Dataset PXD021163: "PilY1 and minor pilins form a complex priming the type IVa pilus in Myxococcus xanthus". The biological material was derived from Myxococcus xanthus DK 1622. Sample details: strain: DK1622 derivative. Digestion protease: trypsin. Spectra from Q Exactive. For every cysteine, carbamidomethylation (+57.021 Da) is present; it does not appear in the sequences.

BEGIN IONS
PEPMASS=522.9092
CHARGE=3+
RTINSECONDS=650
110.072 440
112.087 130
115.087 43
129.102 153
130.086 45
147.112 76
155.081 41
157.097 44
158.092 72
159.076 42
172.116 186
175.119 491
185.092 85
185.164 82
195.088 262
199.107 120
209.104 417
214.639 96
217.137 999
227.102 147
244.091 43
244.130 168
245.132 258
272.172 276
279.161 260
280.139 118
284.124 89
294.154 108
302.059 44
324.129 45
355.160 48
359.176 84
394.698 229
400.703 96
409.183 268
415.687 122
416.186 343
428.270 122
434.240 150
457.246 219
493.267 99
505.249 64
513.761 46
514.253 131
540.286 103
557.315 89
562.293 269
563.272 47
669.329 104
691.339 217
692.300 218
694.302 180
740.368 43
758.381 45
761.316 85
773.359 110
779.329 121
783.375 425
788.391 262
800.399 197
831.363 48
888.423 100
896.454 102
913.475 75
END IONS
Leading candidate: GHVDPGESPEQTASR
Match confidence: 99%
Monoisotopic mass: 1565.7070 Da; Intensity explained: 34%; Bonds covered: 9 of 14; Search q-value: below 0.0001; Precursor neutral mass: 1565.706 Da
Fragment ions:
mz,ion
110.072,immonium H
112.087,immonium R-NH3
158.092,y1-NH3
175.119,y1
195.088,b2
284.124,int(PGE)
294.154,b3
355.160,int(PEQ)
394.698,y7^2+
409.183,b4
434.240,y4
562.293,y5
691.339,y6
692.300,b7
761.316,b8-H2O
779.329,b8
788.391,y7